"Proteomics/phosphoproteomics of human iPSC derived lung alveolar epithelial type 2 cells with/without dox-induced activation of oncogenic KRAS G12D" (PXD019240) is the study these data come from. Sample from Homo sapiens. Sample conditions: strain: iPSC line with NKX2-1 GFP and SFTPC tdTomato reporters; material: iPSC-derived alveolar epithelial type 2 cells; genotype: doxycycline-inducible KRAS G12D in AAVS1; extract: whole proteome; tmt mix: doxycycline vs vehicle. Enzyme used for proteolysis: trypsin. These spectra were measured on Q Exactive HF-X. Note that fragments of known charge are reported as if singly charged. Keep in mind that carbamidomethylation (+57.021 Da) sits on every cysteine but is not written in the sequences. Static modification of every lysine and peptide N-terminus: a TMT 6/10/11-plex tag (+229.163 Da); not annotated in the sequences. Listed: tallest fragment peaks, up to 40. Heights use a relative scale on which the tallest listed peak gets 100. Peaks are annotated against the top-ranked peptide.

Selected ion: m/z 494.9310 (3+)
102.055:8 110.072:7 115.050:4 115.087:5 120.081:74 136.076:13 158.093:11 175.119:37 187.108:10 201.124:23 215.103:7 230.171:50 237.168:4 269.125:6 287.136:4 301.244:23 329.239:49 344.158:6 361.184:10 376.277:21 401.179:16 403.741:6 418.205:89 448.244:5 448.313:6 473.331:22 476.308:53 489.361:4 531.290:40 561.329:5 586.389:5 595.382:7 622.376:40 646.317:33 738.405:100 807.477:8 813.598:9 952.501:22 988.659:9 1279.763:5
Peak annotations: 175.119 = y1; 361.184 = y3; 418.205 = y4; 531.290 = y5; 646.317 = y6; 329.239 = b1; 476.308 = b2; 738.405 = b4; 952.501 = b6; 158.093 = y1-NH3; 287.136 = y2-NH3; 344.158 = y3-NH3; 401.179 = y4-NH3; 301.244 = a1; 448.313 = a2; 595.382 = a3; 115.050 = internal GG; 187.108 = internal DV-CO; 215.103 = internal DV; 102.055 = immonium E; 120.081 = immonium F; 230.171 = cleaved tag
Candidates:
1) VFFDVDIGGER - 0.99
Molecular formula: C65[13C]4H104N15[15N]O20
Precursor mass error: -0.4 ppm
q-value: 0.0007
Source protein: Peptidyl-prolyl cis-trans isomerase D (PPID, Q08752)
Position in protein: 18-28
Species: Homo sapiens